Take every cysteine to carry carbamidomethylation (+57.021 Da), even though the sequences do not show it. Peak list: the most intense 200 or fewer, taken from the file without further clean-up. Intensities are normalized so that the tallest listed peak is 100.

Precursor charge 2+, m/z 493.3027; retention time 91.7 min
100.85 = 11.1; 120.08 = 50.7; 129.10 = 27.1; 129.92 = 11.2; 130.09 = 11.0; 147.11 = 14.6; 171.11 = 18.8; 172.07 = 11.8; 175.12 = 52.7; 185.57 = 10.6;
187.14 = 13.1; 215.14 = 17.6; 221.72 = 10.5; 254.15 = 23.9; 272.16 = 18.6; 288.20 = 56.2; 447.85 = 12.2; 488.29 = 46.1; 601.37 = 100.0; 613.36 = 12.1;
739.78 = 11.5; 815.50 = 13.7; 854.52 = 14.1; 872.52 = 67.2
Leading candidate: IGTLLAELR
ID confidence: 90%
Modified residues: none | Elemental formula: C44H80N12O13 | Precursor mass error: -6.0 ppm | Explained intensity: 69% | Backbone bonds with an ion: 7 of 8 | From protein: E3 ubiquitin-protein ligase HUWE1 (HUWE1, Q7Z6Z7) | Position in protein: 3638-3646 | Organism: Homo sapiens | Measured neutral mass: 984.591 Da | Peptide ends: one end was not made by the enzyme
Peak identities:
171.11,b2
175.12,y1
187.14,internal TL-CO
215.14,internal TL
254.15,b3-H2O
272.16,b3
288.20,y2
488.29,y4
601.37,y5
815.50,y7
854.52,y8-H2O
872.52,y8

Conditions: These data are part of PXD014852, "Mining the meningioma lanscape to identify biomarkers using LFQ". The biological source of the sample is Homo sapiens. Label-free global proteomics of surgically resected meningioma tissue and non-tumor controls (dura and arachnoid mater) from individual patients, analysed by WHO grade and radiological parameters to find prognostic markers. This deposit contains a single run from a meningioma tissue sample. The protein sample was treated with trypsin for digestion. Fragmentation: HCD; instrument: Q Exactive.